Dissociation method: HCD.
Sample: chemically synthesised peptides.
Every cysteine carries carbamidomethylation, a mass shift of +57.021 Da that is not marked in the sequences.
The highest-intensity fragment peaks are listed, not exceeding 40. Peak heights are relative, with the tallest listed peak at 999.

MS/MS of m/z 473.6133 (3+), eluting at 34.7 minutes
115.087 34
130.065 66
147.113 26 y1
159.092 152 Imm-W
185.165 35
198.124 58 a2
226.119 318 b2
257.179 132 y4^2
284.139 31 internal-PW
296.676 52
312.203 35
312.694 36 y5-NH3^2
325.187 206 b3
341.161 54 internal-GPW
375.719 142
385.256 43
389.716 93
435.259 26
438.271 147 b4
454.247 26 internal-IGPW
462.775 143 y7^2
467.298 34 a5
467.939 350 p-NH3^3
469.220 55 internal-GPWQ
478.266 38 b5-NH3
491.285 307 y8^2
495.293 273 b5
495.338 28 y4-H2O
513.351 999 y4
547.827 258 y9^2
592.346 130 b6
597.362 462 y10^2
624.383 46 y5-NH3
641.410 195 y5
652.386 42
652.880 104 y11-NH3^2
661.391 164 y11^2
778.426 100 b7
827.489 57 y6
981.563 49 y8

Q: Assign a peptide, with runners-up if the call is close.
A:
- PQVIGPWQPRIK (confidence 99%)